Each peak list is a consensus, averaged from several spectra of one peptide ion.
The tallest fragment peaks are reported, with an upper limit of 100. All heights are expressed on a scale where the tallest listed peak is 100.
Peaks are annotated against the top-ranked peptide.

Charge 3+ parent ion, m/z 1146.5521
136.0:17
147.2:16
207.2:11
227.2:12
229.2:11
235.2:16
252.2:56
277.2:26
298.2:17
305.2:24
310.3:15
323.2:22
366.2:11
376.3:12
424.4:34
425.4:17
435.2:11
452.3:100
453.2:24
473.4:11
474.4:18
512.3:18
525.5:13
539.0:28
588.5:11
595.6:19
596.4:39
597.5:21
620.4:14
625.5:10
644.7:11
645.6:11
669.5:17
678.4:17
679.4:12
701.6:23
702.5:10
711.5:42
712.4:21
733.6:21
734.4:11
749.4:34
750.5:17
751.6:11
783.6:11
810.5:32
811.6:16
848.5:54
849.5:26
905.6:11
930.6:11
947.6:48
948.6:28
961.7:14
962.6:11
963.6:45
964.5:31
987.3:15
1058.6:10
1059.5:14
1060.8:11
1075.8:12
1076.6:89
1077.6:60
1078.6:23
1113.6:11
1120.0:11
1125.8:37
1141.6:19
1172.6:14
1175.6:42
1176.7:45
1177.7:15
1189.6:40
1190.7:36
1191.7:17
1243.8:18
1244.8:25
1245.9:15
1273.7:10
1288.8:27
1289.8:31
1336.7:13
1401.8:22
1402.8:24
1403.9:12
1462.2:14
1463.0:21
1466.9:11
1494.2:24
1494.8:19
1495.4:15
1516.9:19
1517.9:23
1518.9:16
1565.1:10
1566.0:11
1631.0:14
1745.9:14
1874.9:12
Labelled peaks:
y1	147.2
y2	310.3
y3	424.4
y4	525.5
y5	596.4
y6	711.5
y7	810.5
y8	947.6
y8++	474.4
y10	1175.6
y10++	588.5
y11	1288.8
y12	1401.8
y13	1516.9
y17++	987.3
b2	252.2
b3	323.2
b4	452.3
b6	678.4
b7	749.4
b8	848.5
b9	963.6
b11	1189.6
b11++	595.6
b12	1336.7
b13++	733.6
b17++	961.7
b19++	1075.8
b28++	1565.1
b2-NH3	235.2
b3-H2O	305.2
b4-NH3	435.2
b10++ or y9++	539.0
y12++ or y18+++	701.6
b10-H2O or y9-H2O	1058.6
b10-NH3 or y9-NH3	1059.5
y9 or b10	1076.6
b4 isotope	453.2
y6 isotope	712.4
b7 isotope	750.5
y7 isotope	811.6
b8 isotope	849.5
y8 isotope	948.6
b9 isotope	964.5
b11 isotope	1190.7
y12 isotope	1402.8
Candidates: {"HNAEPEAVDLLM(+15.99)EVEDLDLLVEHVDATNYK": "almost certain, 98%"}
Elemental formula: C149H233N37O54S
Theoretical neutral mass: 3436.6344 Da
Stretches of unproven order: H1-N2, P5-E6, V14-L17, V21-E22

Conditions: Sample organism: Zea mays. Peptide fragmentation: HCD. Expect fragment mass errors of up to 0.5 m/z.